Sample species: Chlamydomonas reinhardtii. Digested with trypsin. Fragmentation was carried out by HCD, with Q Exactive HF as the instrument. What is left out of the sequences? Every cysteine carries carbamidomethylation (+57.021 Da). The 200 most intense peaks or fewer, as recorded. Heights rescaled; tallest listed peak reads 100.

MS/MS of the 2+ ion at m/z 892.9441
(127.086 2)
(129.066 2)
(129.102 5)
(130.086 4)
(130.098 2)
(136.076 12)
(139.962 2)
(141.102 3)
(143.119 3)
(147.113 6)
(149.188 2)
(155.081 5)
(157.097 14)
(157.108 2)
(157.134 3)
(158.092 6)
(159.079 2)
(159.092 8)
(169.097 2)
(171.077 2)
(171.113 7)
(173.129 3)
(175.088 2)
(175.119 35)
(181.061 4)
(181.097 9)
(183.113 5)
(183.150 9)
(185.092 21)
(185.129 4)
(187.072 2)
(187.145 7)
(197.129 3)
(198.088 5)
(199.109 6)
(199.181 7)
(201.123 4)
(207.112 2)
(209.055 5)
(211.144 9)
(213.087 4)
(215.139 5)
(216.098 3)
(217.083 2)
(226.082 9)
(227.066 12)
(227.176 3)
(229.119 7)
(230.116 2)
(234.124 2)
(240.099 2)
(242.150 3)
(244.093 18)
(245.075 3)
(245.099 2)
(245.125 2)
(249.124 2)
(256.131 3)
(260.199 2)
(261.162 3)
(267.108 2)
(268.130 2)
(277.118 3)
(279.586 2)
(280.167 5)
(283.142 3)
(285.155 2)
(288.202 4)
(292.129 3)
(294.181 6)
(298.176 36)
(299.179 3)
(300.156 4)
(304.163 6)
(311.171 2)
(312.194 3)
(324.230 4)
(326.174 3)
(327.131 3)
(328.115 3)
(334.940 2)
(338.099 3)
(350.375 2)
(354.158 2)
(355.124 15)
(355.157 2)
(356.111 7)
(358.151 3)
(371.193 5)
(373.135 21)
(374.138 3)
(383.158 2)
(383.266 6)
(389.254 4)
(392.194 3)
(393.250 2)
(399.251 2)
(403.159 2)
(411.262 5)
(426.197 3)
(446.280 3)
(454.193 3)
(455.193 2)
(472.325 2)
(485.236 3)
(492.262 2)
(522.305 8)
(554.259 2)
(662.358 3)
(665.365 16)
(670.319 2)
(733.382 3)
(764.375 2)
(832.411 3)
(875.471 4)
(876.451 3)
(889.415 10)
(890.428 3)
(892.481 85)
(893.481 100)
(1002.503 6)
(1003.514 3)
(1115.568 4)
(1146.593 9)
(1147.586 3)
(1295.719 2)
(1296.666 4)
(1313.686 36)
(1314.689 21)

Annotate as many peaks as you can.
175.119 [y1], 304.163 [y2], 889.415 [y7], 1002.503 [y8], 1313.686 [y11], 244.093 [b2], 373.135 [b3], 157.108 [y1-H2O], 158.092 [y1-NH3], 1296.666 [y11-NH3], 226.082 [b2-H2O], 227.066 [b2-NH3], 355.124 [b3-H2O], 356.111 [b3-NH3], 454.193 [b4-H2O], 216.098 [a2], 280.167 [internal-VPT-H2O], 285.155 [internal-IGN], 294.181 [internal-PTL-H2O], 298.176 [internal-VPT], 312.194 [internal-PTL], 326.174 [internal-EVP], 358.151 [internal-GNW], 411.262 [internal-VPTL], 159.092 [Imm-W], 245.099 [b2 isotope], 299.179 [internal-VPT isotope], 374.138 [b3 isotope], 1003.514 [y8 isotope], 1314.689 [y11 isotope]

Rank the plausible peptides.
QDEVPTLIGNWVEER
Match confidence: firm